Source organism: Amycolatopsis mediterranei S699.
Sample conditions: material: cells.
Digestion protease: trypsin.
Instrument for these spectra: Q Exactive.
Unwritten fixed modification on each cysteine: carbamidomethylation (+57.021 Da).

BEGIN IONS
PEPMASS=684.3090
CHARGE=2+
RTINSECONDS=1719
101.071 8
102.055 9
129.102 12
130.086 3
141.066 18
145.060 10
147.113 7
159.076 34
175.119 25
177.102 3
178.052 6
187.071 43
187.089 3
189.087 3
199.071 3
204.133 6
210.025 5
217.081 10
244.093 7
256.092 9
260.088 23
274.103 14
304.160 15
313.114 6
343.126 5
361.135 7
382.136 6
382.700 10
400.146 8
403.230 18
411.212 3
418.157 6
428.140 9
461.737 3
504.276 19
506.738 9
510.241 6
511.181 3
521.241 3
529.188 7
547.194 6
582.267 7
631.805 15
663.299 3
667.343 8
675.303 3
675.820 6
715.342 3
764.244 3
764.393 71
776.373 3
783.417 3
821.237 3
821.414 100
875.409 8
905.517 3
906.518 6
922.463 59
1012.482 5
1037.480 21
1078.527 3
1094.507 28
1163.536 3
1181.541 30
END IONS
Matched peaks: {"y(1)": 175.12, "y(2)": 304.16, "y(3)": 403.23, "y(4)": 504.28, "y(5)": 667.34, "y(6)": 764.39, "y(6)^2+": 382.70, "y(7)": 821.41, "y(7)^2+": 411.21, "y(8)": 922.46, "y(8)^2+": 461.74, "y(9)": 1037.48, "y(10)": 1094.51, "y(11)": 1181.54, "b(2)": 187.07, "b(3)": 274.10, "b(6)": 547.19, "y(9)-H2O^2+": 510.24, "y(11)-H2O": 1163.54, "y(11)-H2O^2+": 582.27, "b(3)-H2O": 256.09, "b(4)-H2O": 313.11, "b(5)-H2O": 428.14, "b(6)-H2O": 529.19, "a(2)": 159.08, "precursor-H2O^2+": 675.30, "int(SG)": 145.06, "int(ES-CO)": 189.09, "int(ES-H2O)": 199.07, "int(ES)": 217.08, "int(SGD)": 260.09, "int(SGDT)": 361.14, "imm(E)": 102.06}
Top hit: GESGDTGPYTVER [0.99]
Formula: C56H86N16O24
Calculated monoisotopic mass: 1366.6001 Da
Precursor mass error: +2.5 ppm
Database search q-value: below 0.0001
Order not shown by the fragments: G1-E2